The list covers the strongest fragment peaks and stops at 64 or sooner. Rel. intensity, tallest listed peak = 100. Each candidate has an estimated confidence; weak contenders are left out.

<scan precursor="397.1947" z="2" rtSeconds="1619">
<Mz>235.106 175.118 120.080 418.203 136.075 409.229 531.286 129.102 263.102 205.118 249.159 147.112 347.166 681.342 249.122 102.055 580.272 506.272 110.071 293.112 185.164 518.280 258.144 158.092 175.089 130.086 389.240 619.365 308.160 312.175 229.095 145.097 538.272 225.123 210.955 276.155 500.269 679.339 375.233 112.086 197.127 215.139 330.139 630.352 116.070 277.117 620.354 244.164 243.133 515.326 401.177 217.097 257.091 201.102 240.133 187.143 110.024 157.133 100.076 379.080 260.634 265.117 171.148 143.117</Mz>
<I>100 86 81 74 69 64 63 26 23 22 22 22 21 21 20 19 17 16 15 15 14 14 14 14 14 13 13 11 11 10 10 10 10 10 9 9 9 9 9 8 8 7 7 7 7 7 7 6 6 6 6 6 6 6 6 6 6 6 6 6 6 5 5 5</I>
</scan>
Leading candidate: DFIAGDR
Est. probability: 75%
Competing matches: DFLAGDR (20%)
The I/L forms fit the peaks equally well.
Explained peaks (best match): imm R-NH3 112.086; imm F 120.080; y1-NH3 158.092; y1 175.118; a2 235.106; b2 263.102; y3-NH3 330.139; y3 347.166; y4-NH3 401.177; y4 418.203; y5 531.286

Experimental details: For digestion, trypsin was used. Instrument for these spectra: Q Exactive HF.